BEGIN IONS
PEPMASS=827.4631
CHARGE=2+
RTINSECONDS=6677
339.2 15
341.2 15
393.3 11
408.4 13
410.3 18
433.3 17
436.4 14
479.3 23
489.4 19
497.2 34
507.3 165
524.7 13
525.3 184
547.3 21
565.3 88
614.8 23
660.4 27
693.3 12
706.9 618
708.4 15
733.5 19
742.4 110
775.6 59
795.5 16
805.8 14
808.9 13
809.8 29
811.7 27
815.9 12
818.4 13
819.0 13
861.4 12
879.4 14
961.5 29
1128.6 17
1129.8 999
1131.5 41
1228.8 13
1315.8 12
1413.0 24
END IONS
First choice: GLAPSVPAWDLNGK[+229.1629]
Reliability: high, 99%
Elemental formula: C73[13C]4H121N18[15N]O21; Calculated monoisotopic mass: 1652.9089 Da; Error: +1.7 ppm; Bonds covered: 10 of 13; Neutral mass: 1652.912 Da; Stretches of unproven order: G1-L2, P7-A8, G13-K14
Fragment ions: {"1129.8": "y8", "706.9": "y11++", "525.3": "b6", "507.3": "b6-H2O", "742.4": "y12++", "565.3": "y8++", "775.6": "y5", "497.2": "a6", "961.5": "y6", "660.4": "y4", "1413.0": "y11", "614.8": "y9++", "547.3": "y3", "433.3": "y2", "339.2": "b4"}

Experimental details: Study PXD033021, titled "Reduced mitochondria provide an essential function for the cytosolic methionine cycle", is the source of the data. This sample is of Paratrimastix pyriformis origin. Sample details: material: cells; tmt channels: differential centrifugation subcellular fractions (LOPIT). Enzyme: trypsin. Acquired on Orbitrap Fusion with CID. Fragment m/z values are accurate only to about 0.5.